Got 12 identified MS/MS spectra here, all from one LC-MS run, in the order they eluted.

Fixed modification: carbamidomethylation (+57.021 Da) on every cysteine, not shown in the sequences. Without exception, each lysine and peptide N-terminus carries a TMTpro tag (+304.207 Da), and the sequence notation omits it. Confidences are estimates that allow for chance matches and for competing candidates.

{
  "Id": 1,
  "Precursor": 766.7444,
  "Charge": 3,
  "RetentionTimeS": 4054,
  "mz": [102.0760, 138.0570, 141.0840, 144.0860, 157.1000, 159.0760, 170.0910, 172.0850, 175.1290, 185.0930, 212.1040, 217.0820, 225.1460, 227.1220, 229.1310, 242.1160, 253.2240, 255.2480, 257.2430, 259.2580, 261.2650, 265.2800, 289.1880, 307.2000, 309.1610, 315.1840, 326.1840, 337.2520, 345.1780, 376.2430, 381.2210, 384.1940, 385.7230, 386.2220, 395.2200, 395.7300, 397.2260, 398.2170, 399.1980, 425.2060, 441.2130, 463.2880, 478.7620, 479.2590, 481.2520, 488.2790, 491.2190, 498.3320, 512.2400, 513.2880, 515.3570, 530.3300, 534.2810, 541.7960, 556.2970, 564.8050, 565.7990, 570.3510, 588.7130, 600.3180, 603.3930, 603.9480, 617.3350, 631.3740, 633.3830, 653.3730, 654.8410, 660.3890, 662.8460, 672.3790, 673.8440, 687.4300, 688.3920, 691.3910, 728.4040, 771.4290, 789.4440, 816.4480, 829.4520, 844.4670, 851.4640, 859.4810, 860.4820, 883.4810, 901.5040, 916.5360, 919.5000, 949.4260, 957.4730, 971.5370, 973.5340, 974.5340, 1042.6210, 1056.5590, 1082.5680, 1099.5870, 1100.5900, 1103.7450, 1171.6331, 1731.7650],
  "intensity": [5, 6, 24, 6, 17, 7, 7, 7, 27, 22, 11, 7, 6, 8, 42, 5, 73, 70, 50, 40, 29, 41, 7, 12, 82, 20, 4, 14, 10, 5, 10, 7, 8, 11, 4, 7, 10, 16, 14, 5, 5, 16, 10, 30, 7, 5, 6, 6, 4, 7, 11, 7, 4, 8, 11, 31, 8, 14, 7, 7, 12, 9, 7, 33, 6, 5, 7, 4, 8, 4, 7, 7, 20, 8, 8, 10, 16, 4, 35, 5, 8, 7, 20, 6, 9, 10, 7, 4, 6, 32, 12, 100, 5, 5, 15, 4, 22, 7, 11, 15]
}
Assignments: 974.5340 -> b9; 229.1310 -> y2-NH3; 829.4520 -> y9; 631.3740 -> b4; 971.5370 -> y11; 860.4820 -> b7; 688.3920 -> b5; 463.2880 -> b2; 789.4440 -> b6; 1082.5680 -> y13-NH3; 212.1040 -> int GGP; 771.4290 -> b6-H2O; 728.4040 -> y8; 662.8460 -> y16++; 653.3730 -> y7-H2O; 1099.5870 -> y13
Call: ASPAGTAGGPGAGAAATGTGPVAAR (strong, 90%)
PTMs: only the fixed ones
Molecular formula: C90[13C]7H161N29[15N]2O33
Neutral mass: 2297.211 Da

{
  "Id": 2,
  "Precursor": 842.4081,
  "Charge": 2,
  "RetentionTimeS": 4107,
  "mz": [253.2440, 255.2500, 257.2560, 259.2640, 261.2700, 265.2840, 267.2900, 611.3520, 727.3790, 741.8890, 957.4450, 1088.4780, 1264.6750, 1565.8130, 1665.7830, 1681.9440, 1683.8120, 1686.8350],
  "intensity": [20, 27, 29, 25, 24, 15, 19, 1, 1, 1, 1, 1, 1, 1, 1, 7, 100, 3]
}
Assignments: 1683.8120 -> p; 611.3520 -> y2; 957.4450 -> y5; 1088.4780 -> y6; 727.3790 -> b3
Call: YQMGCECK (strong, 90%)
PTMs: only the fixed ones
Molecular formula: C58[13C]14H116N14[15N]4O21S3
Neutral mass: 1682.802 Da

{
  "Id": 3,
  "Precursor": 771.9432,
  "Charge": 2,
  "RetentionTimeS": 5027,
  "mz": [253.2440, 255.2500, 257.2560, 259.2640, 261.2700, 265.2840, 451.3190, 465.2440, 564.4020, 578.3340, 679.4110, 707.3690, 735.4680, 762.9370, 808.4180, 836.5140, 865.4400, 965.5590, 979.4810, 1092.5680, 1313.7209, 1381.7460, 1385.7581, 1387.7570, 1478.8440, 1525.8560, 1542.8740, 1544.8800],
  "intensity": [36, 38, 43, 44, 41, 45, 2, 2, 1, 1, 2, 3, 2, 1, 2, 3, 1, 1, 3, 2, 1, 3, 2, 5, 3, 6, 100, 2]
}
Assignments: 1542.8740 -> p; 836.5140 -> y5; 707.3690 -> b3; 979.4810 -> b6; 735.4680 -> y4; 808.4180 -> b4; 1092.5680 -> b7; 451.3190 -> y1; 465.2440 -> b1; 965.5590 -> y6; 564.4020 -> y2; 865.4400 -> b5; 578.3340 -> b2; 762.9370 -> p-H2O++
Call: CLETGNLK (strong, 90%)
PTMs: only the fixed ones
Molecular formula: C54[13C]14H117N13[15N]4O20S
Neutral mass: 1541.872 Da

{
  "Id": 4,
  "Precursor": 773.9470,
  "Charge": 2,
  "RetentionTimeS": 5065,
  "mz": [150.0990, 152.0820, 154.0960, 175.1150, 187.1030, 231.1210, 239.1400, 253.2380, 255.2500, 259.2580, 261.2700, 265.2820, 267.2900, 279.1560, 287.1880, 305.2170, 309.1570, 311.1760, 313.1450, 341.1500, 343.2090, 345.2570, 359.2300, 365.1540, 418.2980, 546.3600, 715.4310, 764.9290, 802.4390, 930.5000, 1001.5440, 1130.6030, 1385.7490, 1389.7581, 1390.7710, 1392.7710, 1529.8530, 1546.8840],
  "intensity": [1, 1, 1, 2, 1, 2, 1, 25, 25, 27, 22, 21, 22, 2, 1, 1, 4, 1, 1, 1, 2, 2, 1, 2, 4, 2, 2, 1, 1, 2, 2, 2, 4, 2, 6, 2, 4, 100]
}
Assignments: 1546.8840 -> p; 418.2980 -> b1; 930.5000 -> y9; 1001.5440 -> y10; 546.3600 -> b2; 305.2170 -> intact tag; 764.9290 -> p-H2O++; 802.4390 -> y8
Call: LQAQSLSSVGPR (strong, 90%)
PTMs: only the fixed ones
Molecular formula: C60[13C]7H116N18[15N]2O21
Neutral mass: 1545.879 Da

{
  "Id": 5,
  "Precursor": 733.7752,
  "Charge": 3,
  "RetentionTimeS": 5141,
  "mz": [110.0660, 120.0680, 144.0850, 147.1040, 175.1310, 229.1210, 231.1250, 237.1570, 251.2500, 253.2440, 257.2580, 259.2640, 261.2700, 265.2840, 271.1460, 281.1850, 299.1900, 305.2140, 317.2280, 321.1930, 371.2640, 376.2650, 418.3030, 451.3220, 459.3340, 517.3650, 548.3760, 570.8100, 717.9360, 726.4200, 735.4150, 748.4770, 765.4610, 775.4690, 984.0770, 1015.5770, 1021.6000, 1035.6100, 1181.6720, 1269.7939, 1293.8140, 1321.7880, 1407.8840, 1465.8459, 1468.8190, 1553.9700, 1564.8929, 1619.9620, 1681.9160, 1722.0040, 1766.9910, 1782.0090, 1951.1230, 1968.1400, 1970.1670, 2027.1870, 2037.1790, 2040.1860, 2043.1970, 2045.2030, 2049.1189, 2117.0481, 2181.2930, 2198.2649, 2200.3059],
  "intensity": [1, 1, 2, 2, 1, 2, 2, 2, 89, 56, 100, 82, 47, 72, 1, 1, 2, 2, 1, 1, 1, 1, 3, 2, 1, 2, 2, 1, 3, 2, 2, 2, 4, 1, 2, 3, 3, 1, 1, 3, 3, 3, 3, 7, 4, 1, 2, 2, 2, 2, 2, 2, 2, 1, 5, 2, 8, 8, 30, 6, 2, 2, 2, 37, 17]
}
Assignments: 418.3030 -> b1; 1293.8140 -> y6-NH3; 717.9360 -> b7++; 1321.7880 -> b6; 1619.9620 -> b9; 451.3220 -> y1; 305.2140 -> intact tag; 1782.0090 -> y10; 517.3650 -> b2
Call: IVENEKINAEK (strong, 90%)
PTMs: only the fixed ones
Molecular formula: C79[13C]21H170N18[15N]6O29
Source protein: Protein dpy-30 homolog (Dpy30, G3HEW0)
Protein positions: 30-40
Neutral mass: 2198.304 Da

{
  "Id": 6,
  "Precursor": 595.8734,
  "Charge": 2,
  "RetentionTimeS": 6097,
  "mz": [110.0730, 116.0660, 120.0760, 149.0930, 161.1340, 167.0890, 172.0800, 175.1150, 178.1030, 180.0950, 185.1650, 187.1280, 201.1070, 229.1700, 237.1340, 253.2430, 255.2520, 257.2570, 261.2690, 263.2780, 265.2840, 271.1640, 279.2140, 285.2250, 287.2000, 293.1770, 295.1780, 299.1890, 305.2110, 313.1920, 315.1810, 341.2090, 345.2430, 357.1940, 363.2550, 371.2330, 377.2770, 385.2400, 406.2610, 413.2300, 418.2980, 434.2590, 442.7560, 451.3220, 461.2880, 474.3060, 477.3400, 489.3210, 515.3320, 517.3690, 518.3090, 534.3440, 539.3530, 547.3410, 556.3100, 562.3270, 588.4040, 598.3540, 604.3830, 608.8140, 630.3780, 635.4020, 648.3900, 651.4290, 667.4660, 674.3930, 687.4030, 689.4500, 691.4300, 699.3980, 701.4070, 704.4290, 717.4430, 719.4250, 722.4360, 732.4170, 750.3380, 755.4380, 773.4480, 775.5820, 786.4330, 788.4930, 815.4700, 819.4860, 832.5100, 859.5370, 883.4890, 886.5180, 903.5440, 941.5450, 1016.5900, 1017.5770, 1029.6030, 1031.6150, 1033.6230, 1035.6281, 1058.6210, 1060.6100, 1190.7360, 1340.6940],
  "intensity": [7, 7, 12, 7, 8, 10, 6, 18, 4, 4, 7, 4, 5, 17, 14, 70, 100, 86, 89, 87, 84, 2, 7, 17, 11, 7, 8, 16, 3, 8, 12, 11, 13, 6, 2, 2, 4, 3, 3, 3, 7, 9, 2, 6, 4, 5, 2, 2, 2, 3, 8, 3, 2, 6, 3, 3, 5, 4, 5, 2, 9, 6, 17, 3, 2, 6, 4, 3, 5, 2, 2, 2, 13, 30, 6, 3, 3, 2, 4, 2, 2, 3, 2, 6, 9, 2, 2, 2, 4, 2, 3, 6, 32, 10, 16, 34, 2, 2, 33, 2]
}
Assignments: 1190.7360 -> p; 717.4430 -> b4; 418.2980 -> b1; 293.1770 -> y5-H2O++; 674.3930 -> y6; 588.4040 -> b3; 474.3060 -> y4; 903.5440 -> b6; 773.4480 -> y7; 689.4500 -> a4; 517.3690 -> b2; 755.4380 -> y7-H2O
Call: LVAEVSLR (strong, 90%)
PTMs: only the fixed ones
Molecular formula: C47[13C]7H96N12[15N]2O15
Source protein: Protein-glutamine gamma-glutamyltransferase 2 (Tgm2, G3GXZ0)
Protein positions: 602-609
Neutral mass: 1189.732 Da
Looks chimeric with: EITALAPSTM[Oxidation]K, 3+, precursor 596.01. Ions: 451.3220 -> y1; 547.3410 -> b2; 598.3540 -> y2; 648.3900 -> b3; 699.3980 -> y3; 719.4250 -> b4; 786.4330 -> y4; 832.5100 -> b5; 883.4890 -> y5

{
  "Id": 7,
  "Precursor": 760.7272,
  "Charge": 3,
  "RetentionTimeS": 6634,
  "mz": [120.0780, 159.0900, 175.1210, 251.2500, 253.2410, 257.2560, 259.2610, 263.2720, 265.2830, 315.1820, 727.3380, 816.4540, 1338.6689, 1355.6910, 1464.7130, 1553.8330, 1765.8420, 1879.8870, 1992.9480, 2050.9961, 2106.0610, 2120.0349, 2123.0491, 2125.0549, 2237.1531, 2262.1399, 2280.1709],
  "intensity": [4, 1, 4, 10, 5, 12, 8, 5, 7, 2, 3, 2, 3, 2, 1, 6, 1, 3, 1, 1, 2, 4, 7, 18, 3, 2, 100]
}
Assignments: 2280.1709 -> p; 1553.8330 -> y14; 175.1210 -> y1; 120.0780 -> Imm-F; 727.3380 -> b3; 1338.6689 -> y12-NH3; 1879.8870 -> b14; 816.4540 -> y7; 2106.0610 -> b16; 1355.6910 -> y12; 1992.9480 -> b15; 1765.8420 -> b13; 1464.7130 -> b10
Call: FCDVVPGRNDTAENLLR (strong, 90%)
PTMs: only the fixed ones
Molecular formula: C91[13C]7H159N27[15N]2O31S
Neutral mass: 2279.160 Da

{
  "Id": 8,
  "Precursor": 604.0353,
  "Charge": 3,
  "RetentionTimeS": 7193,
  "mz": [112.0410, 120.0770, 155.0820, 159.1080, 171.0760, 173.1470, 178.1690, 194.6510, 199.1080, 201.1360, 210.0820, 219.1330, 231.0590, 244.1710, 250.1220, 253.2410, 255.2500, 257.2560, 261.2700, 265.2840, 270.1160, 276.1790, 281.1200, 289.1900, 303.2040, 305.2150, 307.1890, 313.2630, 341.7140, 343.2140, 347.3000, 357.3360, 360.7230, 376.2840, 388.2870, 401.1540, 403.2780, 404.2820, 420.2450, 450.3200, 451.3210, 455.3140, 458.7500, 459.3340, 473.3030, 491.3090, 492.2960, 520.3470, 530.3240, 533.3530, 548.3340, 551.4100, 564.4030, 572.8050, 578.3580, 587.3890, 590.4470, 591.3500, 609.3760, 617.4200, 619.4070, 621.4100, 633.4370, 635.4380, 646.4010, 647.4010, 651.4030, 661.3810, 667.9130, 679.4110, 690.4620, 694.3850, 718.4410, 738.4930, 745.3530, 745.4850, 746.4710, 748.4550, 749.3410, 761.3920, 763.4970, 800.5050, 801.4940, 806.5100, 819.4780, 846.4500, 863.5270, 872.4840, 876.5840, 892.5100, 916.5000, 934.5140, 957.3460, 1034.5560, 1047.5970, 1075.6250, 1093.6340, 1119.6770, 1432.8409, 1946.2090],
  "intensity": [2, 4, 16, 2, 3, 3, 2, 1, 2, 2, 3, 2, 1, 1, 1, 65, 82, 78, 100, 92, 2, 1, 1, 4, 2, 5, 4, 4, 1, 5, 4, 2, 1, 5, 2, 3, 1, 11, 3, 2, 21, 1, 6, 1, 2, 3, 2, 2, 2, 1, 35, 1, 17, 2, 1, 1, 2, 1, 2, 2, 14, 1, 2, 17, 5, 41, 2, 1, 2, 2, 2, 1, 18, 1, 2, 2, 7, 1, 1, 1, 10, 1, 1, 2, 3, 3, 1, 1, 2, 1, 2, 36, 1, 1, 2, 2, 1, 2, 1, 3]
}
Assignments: 647.4010 -> b4; 934.5140 -> b7; 548.3340 -> b3; 451.3210 -> y1; 718.4410 -> b5; 635.4380 -> y3; 564.4030 -> y2; 619.4070 -> a4; 404.2820 -> b1; 763.4970 -> y4; 746.4710 -> y4-NH3; 376.2840 -> a1; 305.2150 -> intact tag; 819.4780 -> b6; 491.3090 -> b2; 745.4850 -> y4-H2O; 473.3030 -> b2-H2O; 1075.6250 -> y7-NH3; 916.5000 -> b7-H2O; 876.5840 -> y5; 530.3240 -> b3-H2O; 1047.5970 -> b8
Call: VSGVATDIQALK (very strong, 99%)
PTMs: only the fixed ones
Molecular formula: C68[13C]14H142N16[15N]4O24
Neutral mass: 1809.084 Da

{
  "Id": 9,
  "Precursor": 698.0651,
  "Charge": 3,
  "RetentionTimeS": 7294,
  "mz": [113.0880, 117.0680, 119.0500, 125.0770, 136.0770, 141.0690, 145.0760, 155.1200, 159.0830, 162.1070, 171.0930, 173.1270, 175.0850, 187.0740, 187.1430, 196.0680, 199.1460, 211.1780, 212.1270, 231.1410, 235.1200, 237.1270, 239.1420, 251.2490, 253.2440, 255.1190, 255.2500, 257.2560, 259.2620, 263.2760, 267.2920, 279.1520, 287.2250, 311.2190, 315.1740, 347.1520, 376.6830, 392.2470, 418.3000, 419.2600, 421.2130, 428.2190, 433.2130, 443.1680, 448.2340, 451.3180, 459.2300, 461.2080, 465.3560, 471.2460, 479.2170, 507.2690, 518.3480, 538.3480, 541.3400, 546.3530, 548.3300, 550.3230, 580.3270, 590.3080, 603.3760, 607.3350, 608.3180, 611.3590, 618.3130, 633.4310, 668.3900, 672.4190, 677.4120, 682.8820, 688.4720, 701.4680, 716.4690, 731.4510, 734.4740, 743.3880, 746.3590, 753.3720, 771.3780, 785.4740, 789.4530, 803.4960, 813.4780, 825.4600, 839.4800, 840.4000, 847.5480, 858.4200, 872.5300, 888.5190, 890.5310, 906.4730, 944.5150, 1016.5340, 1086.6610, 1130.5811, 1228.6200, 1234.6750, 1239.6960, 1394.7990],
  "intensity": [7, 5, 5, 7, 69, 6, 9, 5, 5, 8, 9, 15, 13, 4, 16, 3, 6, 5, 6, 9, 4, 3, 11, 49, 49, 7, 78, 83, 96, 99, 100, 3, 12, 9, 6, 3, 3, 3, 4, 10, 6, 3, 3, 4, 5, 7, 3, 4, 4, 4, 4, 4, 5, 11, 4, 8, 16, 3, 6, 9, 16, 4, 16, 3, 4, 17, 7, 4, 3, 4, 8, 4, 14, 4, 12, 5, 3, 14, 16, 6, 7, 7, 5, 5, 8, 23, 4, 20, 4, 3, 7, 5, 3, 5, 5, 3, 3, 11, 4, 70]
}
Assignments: 136.0770 -> Imm-Y; 603.3760 -> b3; 716.4690 -> b4; 538.3480 -> y2; 546.3530 -> b2; 803.4960 -> b5; 451.3180 -> y1; 890.5310 -> b6; 785.4740 -> b5-H2O; 825.4600 -> y5; 1086.6610 -> b8-H2O; 872.5300 -> b6-H2O; 418.3000 -> b1
Call: LQGLSSLTYASESK (strong, 90%)
PTMs: only the fixed ones
Molecular formula: C80[13C]14H156N18[15N]4O30
Neutral mass: 2091.173 Da

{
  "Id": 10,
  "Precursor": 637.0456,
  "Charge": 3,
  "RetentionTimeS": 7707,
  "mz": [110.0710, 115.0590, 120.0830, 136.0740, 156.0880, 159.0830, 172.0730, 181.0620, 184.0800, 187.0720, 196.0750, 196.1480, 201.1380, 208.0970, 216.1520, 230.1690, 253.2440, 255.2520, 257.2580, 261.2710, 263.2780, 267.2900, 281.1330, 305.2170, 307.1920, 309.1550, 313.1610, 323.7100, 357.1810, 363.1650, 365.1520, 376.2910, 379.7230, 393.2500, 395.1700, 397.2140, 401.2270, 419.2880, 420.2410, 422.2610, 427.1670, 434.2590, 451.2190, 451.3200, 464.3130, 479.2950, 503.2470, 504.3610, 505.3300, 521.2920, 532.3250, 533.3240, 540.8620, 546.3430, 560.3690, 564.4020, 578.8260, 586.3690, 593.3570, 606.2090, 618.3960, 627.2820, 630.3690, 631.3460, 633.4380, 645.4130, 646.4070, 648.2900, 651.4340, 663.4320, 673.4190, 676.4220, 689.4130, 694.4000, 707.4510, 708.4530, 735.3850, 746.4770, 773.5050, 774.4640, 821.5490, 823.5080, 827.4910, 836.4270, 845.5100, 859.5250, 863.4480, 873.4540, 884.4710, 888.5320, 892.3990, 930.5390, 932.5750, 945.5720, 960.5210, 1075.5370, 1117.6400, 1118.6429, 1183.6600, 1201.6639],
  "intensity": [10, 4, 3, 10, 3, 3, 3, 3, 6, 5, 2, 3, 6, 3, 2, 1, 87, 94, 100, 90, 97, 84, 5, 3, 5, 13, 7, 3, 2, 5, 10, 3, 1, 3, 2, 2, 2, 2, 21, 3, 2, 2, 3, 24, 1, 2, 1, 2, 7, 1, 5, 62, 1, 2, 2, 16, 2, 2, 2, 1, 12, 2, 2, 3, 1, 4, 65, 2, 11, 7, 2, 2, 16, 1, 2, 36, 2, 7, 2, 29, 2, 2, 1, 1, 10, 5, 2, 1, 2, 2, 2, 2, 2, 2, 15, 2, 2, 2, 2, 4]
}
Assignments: 646.4070 -> b3; 533.3240 -> b2; 708.4530 -> y4; 774.4640 -> b4; 451.3200 -> y1; 420.2410 -> b1; 564.4020 -> y2; 960.5210 -> b6; 651.4340 -> y3; 845.5100 -> b5; 505.3300 -> a2; 1201.6639 -> b8; 821.5490 -> y5; 932.5750 -> y6-NH3; 1118.6429 -> y8-NH3; 1183.6600 -> b8-H2O; 1117.6400 -> y8-H2O; 827.4910 -> b5-H2O
Call: DLLQADQLGSLK (very strong, 99%)
PTMs: only the fixed ones
Molecular formula: C72[13C]14H147N17[15N]4O26
Neutral mass: 1908.115 Da

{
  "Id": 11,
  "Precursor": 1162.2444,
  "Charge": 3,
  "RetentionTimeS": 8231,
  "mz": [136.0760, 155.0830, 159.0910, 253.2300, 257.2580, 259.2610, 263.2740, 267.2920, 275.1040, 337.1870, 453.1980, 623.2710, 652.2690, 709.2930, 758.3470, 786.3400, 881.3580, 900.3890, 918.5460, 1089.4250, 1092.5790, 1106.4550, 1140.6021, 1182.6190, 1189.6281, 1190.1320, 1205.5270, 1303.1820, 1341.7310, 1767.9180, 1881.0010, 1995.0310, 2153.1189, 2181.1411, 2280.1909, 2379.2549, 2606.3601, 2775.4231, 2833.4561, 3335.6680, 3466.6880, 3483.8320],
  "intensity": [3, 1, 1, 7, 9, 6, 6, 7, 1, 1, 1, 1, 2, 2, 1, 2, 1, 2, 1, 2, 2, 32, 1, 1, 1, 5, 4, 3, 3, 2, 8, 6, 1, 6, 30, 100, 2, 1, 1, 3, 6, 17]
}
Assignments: 2379.2549 -> b15; 1106.4550 -> y12; 2280.1909 -> b14; 1881.0010 -> b11; 1995.0310 -> b12; 2181.1411 -> b13; 1190.1320 -> b15++; 1205.5270 -> y13; 136.0760 -> Imm-Y; 3335.6680 -> b26; 1303.1820 -> b17++; 1341.7310 -> b6; 1767.9180 -> b10; 652.2690 -> y6; 1089.4250 -> y12-NH3; 709.2930 -> y7; 2153.1189 -> a13; 2833.4561 -> b21; 155.0830 -> int GP; 1140.6021 -> b14++; 159.0910 -> Imm-W
Call: TCDIKDPSQNINWVVPEGGGGPAYNGM (strong, 90%)
PTMs: only the fixed ones
Molecular formula: C139[13C]14H236N36[15N]4O48S2
Neutral mass: 3483.711 Da

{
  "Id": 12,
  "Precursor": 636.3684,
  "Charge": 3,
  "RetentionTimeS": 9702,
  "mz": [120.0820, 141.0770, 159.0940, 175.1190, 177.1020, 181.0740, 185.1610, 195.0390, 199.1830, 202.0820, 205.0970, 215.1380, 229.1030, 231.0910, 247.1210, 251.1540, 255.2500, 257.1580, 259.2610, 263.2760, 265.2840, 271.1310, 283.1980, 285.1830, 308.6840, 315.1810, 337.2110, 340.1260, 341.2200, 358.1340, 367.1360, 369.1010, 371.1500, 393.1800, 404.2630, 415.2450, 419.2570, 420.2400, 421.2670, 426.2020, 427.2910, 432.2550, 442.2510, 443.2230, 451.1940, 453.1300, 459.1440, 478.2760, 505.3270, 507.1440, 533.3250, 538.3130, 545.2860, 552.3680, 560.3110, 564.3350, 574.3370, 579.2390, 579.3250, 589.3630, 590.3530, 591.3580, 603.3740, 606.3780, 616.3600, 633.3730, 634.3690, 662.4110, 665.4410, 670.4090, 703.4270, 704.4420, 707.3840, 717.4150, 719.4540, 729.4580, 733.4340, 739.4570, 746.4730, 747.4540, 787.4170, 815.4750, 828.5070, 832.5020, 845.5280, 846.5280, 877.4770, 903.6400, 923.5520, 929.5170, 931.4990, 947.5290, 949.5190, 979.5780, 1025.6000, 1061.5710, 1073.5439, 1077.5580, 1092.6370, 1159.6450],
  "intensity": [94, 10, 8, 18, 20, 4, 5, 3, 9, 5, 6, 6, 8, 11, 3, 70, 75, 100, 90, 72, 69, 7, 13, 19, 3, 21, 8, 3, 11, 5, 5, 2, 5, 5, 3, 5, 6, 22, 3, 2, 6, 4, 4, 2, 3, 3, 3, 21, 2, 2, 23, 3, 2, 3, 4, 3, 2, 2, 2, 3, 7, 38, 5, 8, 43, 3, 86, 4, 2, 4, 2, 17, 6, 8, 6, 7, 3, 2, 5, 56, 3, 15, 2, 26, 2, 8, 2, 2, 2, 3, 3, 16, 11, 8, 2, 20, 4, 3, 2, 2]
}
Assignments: 257.1580 -> y2-NH3; 120.0820 -> Imm-F; 634.3690 -> b3; 747.4540 -> b4; 616.3600 -> b3-H2O; 591.3580 -> y5; 832.5020 -> y7; 533.3250 -> b2; 420.2400 -> b1; 478.2760 -> y4; 177.1020 -> int GF-CO; 1061.5710 -> y9; 175.1190 -> y1; 704.4420 -> y6; 947.5290 -> y8; 815.4750 -> y7-NH3; 846.5280 -> b5; 606.3780 -> a3; 427.2910 -> int LTLV; 215.1380 -> int LT; 205.0970 -> int GF; 358.1340 -> int NDQ; 929.5170 -> y8-H2O; 505.3270 -> a2; 828.5070 -> b5-H2O; 574.3370 -> y5-NH3
Call: DLTLVNDQLLGFVR (very strong, 99%)
PTMs: only the fixed ones
Molecular formula: C80[13C]7H144N20[15N]2O25
Neutral mass: 1906.083 Da
Looks chimeric with: NAINIEELFQGISR, 3+, precursor 636.69. Ions: 432.2550 -> y4; 560.3110 -> y5; 603.3740 -> b3; 707.3840 -> y6; 717.4150 -> b4

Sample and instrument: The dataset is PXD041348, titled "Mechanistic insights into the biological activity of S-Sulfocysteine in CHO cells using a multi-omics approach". Source organism: Cricetulus griseus. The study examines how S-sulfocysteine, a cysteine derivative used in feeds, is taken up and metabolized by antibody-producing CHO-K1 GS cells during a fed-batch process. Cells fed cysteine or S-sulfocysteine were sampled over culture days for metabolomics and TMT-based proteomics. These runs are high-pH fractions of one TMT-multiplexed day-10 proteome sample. Recorded for this sample: run type: fraction series; strain: CHO-K1 GS; material: cells; extract: tryptic peptides, high pH reversed-phase fraction; fraction: fraction 3. Proteolysis was carried out with trypsin. MS/MS acquired on timsTOF Pro.